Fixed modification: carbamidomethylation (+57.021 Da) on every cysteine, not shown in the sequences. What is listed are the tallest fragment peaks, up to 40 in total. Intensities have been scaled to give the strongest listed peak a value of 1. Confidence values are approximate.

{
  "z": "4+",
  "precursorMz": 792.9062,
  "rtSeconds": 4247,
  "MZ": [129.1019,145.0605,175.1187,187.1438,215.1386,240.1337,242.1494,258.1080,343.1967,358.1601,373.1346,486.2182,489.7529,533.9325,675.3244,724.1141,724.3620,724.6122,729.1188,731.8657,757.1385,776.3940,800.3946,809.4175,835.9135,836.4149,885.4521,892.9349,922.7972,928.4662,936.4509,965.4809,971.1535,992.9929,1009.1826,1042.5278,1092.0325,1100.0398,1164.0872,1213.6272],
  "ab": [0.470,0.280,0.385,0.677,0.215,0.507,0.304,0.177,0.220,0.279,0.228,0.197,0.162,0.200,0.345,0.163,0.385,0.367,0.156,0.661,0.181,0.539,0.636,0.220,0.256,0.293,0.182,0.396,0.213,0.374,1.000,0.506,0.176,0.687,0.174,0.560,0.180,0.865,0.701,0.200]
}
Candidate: [Carbamyl]-TLQEDLVKDVLSNAHIQNELEREFER (99%)
Molecular formula: C135H218N40O48
Calculated mass: 3167.5847 Da
Explained intensity: 75%
Source protein: DNA-directed RNA polymerase II subunit RPB1 (POLR2A, P24928)
Protein positions: 933-958
Protein's organism: Homo sapiens
Precursor neutral mass: 3167.596 Da
Order taken from the database: D5-L6, Q17-E19, L20-E25
Annotation: 175.1187 (y1 +R), 489.7529 (y7(2+)), 675.3244 (y10(2+) +QNE), 731.8657 (y11(2+) +I), 800.3946 (y12(2+) +H), 533.9325 (y12(3+)), 835.9135 (y13(2+) +A), 892.9349 (y14(2+) +N), 936.4509 (y15(2+) +S), 992.9929 (y16(2+) +L), 1042.5278 (y17(2+) +V), 1100.0398 (y18(2+) +D), 1164.0872 (y19(2+) +K), 776.3940 (y19(3+)), 1213.6272 (y20(2+) +V), 809.4175 (y20(3+)), 885.4521 (y22(3+) +DL), 928.4662 (y23(3+) +E), 971.1535 (y24(3+) +Q), 145.0605 (b1 +[Carbamyl]-T), 240.1337 (b2-H2O), 242.1494 (int(LQ)), 258.1080 (int(QE)), 343.1967 (int(VKD)), 358.1601 (int(EDL)), 373.1346 (int(QED)), 486.2182 (int(LQED)), 836.4149 (y13(2+)+i)

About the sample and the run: The analysed material came from Homo sapiens. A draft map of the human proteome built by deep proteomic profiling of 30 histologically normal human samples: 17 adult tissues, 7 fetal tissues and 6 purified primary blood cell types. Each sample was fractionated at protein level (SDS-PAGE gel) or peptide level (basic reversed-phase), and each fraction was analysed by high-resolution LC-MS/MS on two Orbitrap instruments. The protein sample was treated with trypsin for digestion. These are HCD spectra.